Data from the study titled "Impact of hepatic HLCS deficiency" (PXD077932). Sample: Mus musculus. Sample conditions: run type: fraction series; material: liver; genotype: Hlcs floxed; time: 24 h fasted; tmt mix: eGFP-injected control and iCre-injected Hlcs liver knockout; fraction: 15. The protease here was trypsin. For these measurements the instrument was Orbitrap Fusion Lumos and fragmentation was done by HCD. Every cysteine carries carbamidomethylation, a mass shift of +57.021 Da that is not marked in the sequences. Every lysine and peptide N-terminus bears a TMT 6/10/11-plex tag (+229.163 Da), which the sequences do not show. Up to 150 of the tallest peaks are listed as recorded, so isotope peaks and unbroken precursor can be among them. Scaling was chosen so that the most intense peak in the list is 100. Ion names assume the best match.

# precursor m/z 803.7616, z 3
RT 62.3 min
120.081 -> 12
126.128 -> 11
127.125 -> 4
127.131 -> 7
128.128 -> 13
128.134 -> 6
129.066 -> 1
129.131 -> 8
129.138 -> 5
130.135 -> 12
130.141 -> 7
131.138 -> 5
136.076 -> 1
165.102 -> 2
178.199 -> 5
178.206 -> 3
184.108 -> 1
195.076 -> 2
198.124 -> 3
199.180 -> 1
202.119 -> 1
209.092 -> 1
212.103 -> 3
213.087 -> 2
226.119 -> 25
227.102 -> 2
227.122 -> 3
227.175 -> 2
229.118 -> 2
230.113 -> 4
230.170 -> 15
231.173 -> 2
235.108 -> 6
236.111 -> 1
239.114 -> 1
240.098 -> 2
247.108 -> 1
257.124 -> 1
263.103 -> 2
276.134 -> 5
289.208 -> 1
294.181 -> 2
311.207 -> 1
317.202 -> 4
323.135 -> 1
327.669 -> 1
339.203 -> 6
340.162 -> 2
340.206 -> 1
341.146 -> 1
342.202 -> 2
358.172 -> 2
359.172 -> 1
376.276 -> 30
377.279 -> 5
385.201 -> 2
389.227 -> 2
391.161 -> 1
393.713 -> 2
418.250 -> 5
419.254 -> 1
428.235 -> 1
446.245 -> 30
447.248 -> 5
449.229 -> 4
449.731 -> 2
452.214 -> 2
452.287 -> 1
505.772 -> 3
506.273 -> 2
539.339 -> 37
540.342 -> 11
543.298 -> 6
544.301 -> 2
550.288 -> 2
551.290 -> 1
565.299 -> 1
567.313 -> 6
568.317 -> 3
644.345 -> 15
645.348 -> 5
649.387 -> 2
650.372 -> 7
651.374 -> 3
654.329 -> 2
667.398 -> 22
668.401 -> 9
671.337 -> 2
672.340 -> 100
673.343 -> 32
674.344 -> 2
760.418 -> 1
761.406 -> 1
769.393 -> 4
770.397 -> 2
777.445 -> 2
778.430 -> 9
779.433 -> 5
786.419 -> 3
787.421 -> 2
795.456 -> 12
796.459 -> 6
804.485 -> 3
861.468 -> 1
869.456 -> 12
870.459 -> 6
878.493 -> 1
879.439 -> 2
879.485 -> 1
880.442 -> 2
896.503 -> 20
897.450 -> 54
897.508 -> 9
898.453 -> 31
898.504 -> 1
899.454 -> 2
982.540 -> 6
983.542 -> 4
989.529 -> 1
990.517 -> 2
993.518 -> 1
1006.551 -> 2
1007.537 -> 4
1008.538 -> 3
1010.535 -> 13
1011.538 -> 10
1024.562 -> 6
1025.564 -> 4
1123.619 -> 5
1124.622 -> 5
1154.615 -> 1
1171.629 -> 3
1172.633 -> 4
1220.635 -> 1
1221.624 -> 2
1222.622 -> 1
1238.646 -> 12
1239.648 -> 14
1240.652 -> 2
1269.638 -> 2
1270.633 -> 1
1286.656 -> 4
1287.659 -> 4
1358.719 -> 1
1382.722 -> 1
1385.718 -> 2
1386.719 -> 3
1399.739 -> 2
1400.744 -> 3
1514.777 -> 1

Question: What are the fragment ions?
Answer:
m/z 376.28: y1 +K
m/z 539.34: y2 +Y
m/z 667.40: y3 +Q
m/z 795.46: y4 +Q
m/z 896.50: y5 +T
m/z 1024.56: y6 +Q
m/z 1171.63: y7 +F
m/z 1286.66: y8 +D
m/z 1399.74: y9 +L
m/z 317.20: b1 +S
m/z 446.25: b2 +E
m/z 543.30: b3 +P
m/z 672.34: b4 +E
m/z 769.39: b5 +P
m/z 897.45: b6 +Q
m/z 1010.54: b7 +I
m/z 1123.62: b8 +L
m/z 1238.65: b9 +D
m/z 1385.72: b10 +F
m/z 649.39: y3-H2O
m/z 650.37: y3-NH3
m/z 777.45: y4-H2O
m/z 778.43: y4-NH3
m/z 878.49: y5-H2O
m/z 879.49: y5-NH3
m/z 1006.55: y6-H2O
m/z 1007.54: y6-NH3
m/z 1269.64: y8-NH3
m/z 1382.72: y9-NH3
m/z 428.24: b2-H2O
m/z 654.33: b4-H2O
m/z 879.44: b6-H2O
m/z 993.52: b7-NH3
m/z 1220.64: b9-H2O
m/z 1221.62: b9-NH3
m/z 289.21: a1
m/z 418.25: a2
m/z 644.35: a4
m/z 869.46: a6
m/z 982.54: a7
m/z 198.12: int. PQ-CO
m/z 199.18: int. IL-CO
m/z 202.12: int. QT-CO
m/z 209.09: int. EP-H2O
m/z 212.10: int. QT-H2O
m/z 226.12: int. PQ
m/z 227.10: int. EP
m/z 227.18: int. IL
m/z 229.12: int. LD
m/z 230.11: int. QT
m/z 235.11: int. DF-CO
m/z 257.12: int. QQ
m/z 263.10: int. DF
m/z 276.13: int. FQ
m/z 339.20: int. PQI
m/z 340.16: int. QTQ-H2O
m/z 342.20: int. ILD
m/z 358.17: int. QTQ
m/z 391.16: int. DFQ
m/z 452.21: int. PEPQ
m/z 452.29: int. PQIL
m/z 565.30: int. PEPQI
m/z 567.31: int. PQILD
m/z 120.08: immonium F
m/z 136.08: immonium Y
m/z 230.17: tag ion
m/z 126.13: tag reporter
m/z 127.13: tag reporter
m/z 127.13: tag reporter
m/z 128.13: tag reporter
m/z 128.13: tag reporter
m/z 129.13: tag reporter
m/z 129.14: tag reporter
m/z 130.14: tag reporter
m/z 130.14: tag reporter
m/z 131.14: tag reporter
m/z 227.12: int. PQ iso1
m/z 231.17: tag ion iso1
m/z 236.11: int. DF-CO iso1
m/z 340.21: int. PQI iso1
m/z 377.28: y1 iso1
m/z 419.25: a2 iso1
m/z 447.25: b2 iso1
m/z 540.34: y2 iso1
m/z 544.30: b3 iso1
m/z 568.32: int. PQILD iso1
m/z 645.35: a4 iso1
m/z 651.37: y3-NH3 iso1
m/z 668.40: y3 iso1
m/z 673.34: b4 iso1
m/z 674.34: b4 iso2
m/z 770.40: b5 iso1
m/z 779.43: y4-NH3 iso1
m/z 796.46: y4 iso1
m/z 870.46: a6 iso1
m/z 880.44: b6-H2O iso1
m/z 897.51: y5 iso1
m/z 898.45: b6 iso1
m/z 898.50: y5 iso2
m/z 899.45: b6 iso2
m/z 983.54: a7 iso1
m/z 1008.54: y6-NH3 iso1
m/z 1011.54: b7 iso1
m/z 1025.56: y6 iso1
m/z 1124.62: b8 iso1
m/z 1172.63: y7 iso1
m/z 1222.62: b9-NH3 iso1
m/z 1239.65: b9 iso1
m/z 1240.65: b9 iso2
m/z 1270.63: y8-NH3 iso1
m/z 1287.66: y8 iso1
m/z 1386.72: b10 iso1
m/z 1400.74: y9 iso1

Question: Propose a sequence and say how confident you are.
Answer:
  SEPEPQILDFQTQQYK (confident)

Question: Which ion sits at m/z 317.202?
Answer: The ion b1 accounts for m/z 317.202: the first residue (S), charge 1+.